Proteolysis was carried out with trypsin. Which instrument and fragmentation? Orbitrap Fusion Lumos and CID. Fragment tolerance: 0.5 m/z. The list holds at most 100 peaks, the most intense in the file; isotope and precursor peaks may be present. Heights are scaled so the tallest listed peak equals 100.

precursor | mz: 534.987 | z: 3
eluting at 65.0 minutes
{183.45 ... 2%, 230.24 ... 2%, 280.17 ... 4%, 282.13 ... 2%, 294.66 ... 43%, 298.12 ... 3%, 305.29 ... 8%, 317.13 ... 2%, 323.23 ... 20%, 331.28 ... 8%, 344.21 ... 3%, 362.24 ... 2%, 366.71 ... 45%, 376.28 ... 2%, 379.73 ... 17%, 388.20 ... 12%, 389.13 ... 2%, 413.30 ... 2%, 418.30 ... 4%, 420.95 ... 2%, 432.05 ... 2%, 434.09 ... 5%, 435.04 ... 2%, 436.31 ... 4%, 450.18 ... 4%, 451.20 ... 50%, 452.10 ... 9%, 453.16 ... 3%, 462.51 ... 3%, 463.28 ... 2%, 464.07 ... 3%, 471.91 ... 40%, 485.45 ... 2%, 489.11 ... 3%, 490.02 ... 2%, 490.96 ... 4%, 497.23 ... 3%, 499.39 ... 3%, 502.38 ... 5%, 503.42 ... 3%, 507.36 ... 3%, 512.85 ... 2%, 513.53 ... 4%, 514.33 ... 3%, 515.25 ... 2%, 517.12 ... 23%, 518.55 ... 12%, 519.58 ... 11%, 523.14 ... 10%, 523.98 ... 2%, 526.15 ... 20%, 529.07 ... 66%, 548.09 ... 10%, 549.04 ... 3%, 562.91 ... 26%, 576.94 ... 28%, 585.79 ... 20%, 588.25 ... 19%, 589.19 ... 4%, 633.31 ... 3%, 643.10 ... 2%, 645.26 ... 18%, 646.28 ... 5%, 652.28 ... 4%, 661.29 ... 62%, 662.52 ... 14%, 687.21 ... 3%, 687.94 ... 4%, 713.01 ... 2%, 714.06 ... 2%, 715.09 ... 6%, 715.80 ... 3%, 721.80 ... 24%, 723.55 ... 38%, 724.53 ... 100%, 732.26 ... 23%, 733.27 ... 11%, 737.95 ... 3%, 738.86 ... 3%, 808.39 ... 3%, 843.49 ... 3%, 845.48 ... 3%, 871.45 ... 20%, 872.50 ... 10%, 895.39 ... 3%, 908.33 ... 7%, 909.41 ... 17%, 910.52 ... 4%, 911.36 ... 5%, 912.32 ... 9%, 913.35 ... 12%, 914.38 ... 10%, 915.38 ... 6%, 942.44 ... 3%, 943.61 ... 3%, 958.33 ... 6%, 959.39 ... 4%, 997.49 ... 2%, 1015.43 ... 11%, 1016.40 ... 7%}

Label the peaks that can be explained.
mz,ion
451.20,y1
588.25,y2
294.66,y2++
645.26,y3
323.23,y3++
732.26,y4
366.71,y4++
845.48,y5
942.44,y6
471.91,y6++
585.79,y8++
548.09,b2
661.29,b3
331.28,b3++
379.73,b4++
871.45,b5
1015.43,b7
576.94,b8++
633.31,a3
529.07,precursor-H2O+++
452.10,y1 isotope
549.04,b2 isotope
589.19,y2 isotope
646.28,y3 isotope
733.27,y4 isotope
872.50,b5 isotope
1016.40,b7 isotope

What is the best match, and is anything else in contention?
[TMTpro]-ENLPISGHK[TMTpro]
Conf.: very high
Not ruled out: none in contention

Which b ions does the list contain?
b2, b3, b4, b5, b7 and b8.

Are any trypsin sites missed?
The peptide contains none.

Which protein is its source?
Filaggrin (FLG, P20930), residues 92 to 100.